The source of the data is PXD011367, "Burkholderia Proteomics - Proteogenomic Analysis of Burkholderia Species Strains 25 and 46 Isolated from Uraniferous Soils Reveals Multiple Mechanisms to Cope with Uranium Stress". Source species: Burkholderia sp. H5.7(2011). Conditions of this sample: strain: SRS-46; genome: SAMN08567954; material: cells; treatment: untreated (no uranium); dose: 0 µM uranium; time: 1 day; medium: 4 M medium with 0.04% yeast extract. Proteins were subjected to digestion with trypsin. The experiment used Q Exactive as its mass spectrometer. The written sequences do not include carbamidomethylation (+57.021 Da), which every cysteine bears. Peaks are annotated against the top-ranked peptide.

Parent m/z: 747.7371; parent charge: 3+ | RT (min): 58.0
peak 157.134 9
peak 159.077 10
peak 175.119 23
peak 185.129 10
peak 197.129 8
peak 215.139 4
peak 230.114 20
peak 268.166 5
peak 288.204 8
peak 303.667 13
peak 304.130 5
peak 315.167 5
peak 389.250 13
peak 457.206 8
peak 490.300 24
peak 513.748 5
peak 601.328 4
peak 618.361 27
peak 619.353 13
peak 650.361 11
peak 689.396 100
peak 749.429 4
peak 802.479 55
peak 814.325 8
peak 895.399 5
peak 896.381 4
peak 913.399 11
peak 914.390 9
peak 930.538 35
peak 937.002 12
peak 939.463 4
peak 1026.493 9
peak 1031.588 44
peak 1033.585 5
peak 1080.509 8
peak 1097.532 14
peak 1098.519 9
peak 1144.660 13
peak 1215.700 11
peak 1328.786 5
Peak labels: LA-CO internal at 157.13 | b2 at 159.08 | y1 at 175.12 | LA internal at 185.13 | IT-H2O internal at 197.13 | IT internal at 215.14 | TQ internal at 230.11 | y2 at 288.20 | b3-H2O at 304.13 | y3 at 389.25 | y4 at 490.30 | y5-NH3 at 601.33 | y5 at 618.36 | y6 at 689.40 | y7 at 802.48 | b9-H2O at 895.40 | b9-NH3 at 896.38 | b9 at 913.40 | y8 at 930.54 | b10 at 1026.49 | y9 at 1031.59 | b11-NH3 at 1080.51 | b11 at 1097.53 | y10 at 1144.66 | y11 at 1215.70 | y12 at 1328.79
Candidates, best first:
* ASYGSSNFVLAITQLAQTTLR (confidence 50%)
* ASYGSSNFVIAITQLAQTTLR (confidence 50%)
Measured neutral mass: 2240.189 Da